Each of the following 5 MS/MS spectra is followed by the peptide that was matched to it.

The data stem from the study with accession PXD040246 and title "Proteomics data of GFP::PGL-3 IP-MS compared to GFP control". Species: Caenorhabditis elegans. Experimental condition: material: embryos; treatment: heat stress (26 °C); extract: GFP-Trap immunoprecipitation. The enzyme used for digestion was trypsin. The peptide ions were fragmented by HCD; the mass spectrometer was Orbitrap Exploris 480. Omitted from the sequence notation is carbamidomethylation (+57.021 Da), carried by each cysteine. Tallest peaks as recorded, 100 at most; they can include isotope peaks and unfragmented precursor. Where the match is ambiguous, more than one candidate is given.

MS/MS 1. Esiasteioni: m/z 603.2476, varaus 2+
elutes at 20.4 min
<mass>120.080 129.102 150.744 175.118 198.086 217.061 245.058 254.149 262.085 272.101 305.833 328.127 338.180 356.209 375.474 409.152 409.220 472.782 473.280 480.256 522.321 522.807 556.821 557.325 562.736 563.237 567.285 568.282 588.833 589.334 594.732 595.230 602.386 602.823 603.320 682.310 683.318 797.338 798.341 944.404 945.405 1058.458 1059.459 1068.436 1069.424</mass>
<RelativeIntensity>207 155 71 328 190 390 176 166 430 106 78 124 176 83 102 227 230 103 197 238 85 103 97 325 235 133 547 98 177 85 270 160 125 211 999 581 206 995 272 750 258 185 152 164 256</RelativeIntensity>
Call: M(+15.99)NFDDSAAYR
Confidence: very strong
PTMs: oxidation on M1
Elemental formula: C50H72N14O19S
Precursor mass error: -1.0 ppm
Annotation: 175.118 [y1], 338.180 [y2], 409.220 [y3], 480.256 [y4], 567.285 [y5], 682.310 [y6], 797.338 [y7], 944.404 [y8], 1058.458 [y9], 262.085 [b2], 409.152 [b3], 198.086 [b2-CH4SO], 245.058 [b2-NH3], 594.732 [precursor-NH3++], 120.080 [immonium F], 595.230 [precursor-NH3++ 13C], 683.318 [y6 13C], 798.341 [y7 13C], 945.405 [y8 13C], 1059.459 [y9 13C]

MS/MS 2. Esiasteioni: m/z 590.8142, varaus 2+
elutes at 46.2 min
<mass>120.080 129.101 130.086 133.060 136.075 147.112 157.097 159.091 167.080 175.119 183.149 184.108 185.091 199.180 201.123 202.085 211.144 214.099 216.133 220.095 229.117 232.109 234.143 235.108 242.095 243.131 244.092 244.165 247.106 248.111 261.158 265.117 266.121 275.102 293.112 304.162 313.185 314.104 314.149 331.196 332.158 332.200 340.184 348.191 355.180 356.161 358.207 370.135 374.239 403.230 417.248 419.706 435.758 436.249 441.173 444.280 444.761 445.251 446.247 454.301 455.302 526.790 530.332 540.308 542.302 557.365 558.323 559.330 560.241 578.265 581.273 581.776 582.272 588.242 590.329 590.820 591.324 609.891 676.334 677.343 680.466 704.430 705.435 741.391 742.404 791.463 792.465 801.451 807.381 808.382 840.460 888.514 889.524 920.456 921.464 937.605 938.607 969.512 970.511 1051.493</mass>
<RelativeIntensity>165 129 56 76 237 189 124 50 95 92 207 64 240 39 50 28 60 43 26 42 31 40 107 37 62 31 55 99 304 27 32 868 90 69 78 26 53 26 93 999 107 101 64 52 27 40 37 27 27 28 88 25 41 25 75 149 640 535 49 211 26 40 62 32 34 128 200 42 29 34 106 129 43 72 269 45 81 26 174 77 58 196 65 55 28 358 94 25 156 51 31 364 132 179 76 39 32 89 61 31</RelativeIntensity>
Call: EYPSFLIPSK
Confidence: very strong
PTMs: none
Elemental formula: C57H85N11O16
Precursor mass error: -3.2 ppm
Annotation: 147.112 [y1], 234.143 [y2], 331.196 [y3], 444.280 [y4], 557.365 [y5], 704.430 [y6], 791.463 [y7], 888.514 [y8], 444.761 [y8++], 293.112 [b2], 129.101 [y1-H2O], 130.086 [y1-NH3], 216.133 [y2-H2O], 313.185 [y3-H2O], 435.758 [y8-H2O++], 436.249 [y8-NH3++], 275.102 [b2-H2O], 265.117 [a2], 157.097 [internal PS-CO], 167.080 [internal PS-H2O], 183.149 [internal IP-CO], 185.091 [internal PS], 211.144 [internal IP], 235.108 [internal SF], 261.158 [internal FL], 314.149 [internal PSF-H2O], 332.158 [internal PSF], 348.191 [internal SFL], 374.239 [internal FLI], 558.323 [internal PSFLI], 120.080 [immonium F], 136.075 [immonium Y], 266.121 [a2 13C], 332.200 [y3 13C], 559.330 [internal PSFLI 13C], 705.435 [y6 13C], 792.465 [y7 13C], 889.524 [y8 13C]

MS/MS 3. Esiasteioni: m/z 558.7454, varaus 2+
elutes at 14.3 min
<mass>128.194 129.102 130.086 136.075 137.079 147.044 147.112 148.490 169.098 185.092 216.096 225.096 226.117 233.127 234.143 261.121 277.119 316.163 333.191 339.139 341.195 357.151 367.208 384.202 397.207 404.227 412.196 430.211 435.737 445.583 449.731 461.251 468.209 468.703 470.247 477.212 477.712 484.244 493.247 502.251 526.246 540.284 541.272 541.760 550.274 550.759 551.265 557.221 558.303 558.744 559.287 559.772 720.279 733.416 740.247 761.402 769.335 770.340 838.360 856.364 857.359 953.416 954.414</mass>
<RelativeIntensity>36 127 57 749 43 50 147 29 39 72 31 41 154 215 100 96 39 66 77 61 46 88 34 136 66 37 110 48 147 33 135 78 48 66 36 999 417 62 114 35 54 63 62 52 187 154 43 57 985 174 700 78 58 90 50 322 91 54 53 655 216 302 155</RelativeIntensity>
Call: YPSENEYSK
Confidence: very strong
PTMs: none
Elemental formula: C49H69N11O19
Precursor mass error: -0.8 ppm
Annotation: 147.112 [y1], 234.143 [y2], 397.207 [y3], 526.246 [y4], 769.335 [y6], 856.364 [y7], 953.416 [y8], 477.212 [y8++], 261.121 [b2], 720.279 [b6], 129.102 [y1-H2O], 130.086 [y1-NH3], 838.360 [y7-H2O], 468.209 [y8-H2O++], 468.703 [y8-NH3++], 233.127 [a2], 558.744 [precursor++], 185.092 [internal PS], 557.221 [internal PSENE], 136.075 [immonium Y], 137.079 [immonium Y 13C], 477.712 [y8++ 13C], 770.340 [y6 13C], 954.414 [y8 13C]

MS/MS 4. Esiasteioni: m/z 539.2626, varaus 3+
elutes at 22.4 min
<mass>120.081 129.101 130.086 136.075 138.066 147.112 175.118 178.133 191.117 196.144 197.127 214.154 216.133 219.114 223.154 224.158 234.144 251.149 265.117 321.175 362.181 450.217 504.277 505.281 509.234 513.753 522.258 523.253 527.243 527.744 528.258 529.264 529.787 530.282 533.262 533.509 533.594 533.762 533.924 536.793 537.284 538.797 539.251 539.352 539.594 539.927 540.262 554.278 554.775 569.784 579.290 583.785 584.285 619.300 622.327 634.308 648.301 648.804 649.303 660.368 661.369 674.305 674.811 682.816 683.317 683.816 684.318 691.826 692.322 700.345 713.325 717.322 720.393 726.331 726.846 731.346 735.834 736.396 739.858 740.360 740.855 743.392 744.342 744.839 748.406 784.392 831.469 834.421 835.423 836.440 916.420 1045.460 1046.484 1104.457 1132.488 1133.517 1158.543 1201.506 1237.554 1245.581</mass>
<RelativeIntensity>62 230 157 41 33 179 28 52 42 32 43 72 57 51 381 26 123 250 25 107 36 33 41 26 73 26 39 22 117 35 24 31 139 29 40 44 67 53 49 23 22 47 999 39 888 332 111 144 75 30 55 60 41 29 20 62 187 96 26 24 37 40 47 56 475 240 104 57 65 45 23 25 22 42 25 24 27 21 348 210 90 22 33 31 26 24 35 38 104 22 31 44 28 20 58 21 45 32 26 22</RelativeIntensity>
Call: HIEELRDCLESSK
Confidence: very strong
PTMs: only the fixed ones
Elemental formula: C66H110N20O25S
Precursor mass error: -0.7 ppm
Annotation: 147.112 [y1], 234.144 [y2], 321.175 [y3], 450.217 [y4], 554.278 [y9++], 683.317 [y11++], 739.858 [y12++], 251.149 [b2], 509.234 [b4], 622.327 [b5], 527.243 [b8++], 583.785 [b9++], 648.301 [b10++], 691.826 [b11++], 129.101 [y1-H2O], 130.086 [y1-NH3], 216.133 [y2-H2O], 674.305 [y11-H2O++], 674.811 [y11-NH3++], 731.346 [y12-NH3++], 362.181 [b3-H2O], 682.816 [b11-H2O++], 726.331 [b12-H2O++], 223.154 [a2], 533.262 [precursor-H2O+++], 224.158 [a2 13C], 527.744 [b8++ 13C], 533.594 [precursor-H2O+++ 13C], 533.924 [precursor-H2O+++ 13C2], 554.775 [y9++ 13C], 584.285 [b9++ 13C], 648.804 [b10++ 13C], 649.303 [b10++ 13C2], 683.816 [y11++ 13C], 684.318 [y11++ 13C2], 692.322 [b11++ 13C], 740.360 [y12++ 13C], 740.855 [y12++ 13C2]

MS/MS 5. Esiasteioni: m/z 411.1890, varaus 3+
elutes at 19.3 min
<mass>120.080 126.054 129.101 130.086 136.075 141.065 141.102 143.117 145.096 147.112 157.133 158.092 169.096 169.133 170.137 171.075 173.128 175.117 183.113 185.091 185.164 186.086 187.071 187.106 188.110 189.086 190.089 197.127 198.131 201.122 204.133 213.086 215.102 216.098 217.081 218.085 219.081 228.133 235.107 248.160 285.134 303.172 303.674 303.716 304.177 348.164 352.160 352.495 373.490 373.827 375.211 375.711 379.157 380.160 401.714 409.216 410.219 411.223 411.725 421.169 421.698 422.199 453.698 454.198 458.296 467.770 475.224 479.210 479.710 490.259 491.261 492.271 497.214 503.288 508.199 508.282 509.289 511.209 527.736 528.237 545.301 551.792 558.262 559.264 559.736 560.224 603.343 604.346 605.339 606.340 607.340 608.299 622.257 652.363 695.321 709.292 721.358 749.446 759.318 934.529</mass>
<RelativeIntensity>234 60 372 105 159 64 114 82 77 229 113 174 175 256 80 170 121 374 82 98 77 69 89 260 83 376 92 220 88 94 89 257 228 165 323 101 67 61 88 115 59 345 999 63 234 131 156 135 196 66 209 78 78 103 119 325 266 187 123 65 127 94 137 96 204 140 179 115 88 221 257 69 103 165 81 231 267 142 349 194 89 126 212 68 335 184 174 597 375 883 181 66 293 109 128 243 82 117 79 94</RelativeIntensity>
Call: IPDFHM(+15.99)GNER
Confidence: strong
PTMs: oxidation on M6
Elemental formula: C52H78N16O17S
Precursor mass error: +0.0 ppm
Annotation: 175.117 [y1], 475.224 [y4], 622.257 [y5], 759.318 [y6], 380.160 [y6++], 453.698 [y7++], 511.209 [y8++], 559.736 [y9++], 373.490 [y9+++], 158.092 [y1-NH3], 558.262 [y5-CH4SO], 695.321 [y6-CH4SO], 348.164 [y6-CH4SO++], 421.698 [y7-CH4SO++], 479.210 [y8-CH4SO++], 527.736 [y9-CH4SO++], 120.080 [immonium F], 373.827 [y9+++ 13C], 422.199 [y7-CH4SO++ 13C], 454.198 [y7++ 13C], 479.710 [y8-CH4SO++ 13C], 528.237 [y9-CH4SO++ 13C], 559.264 [y5-CH4SO 13C]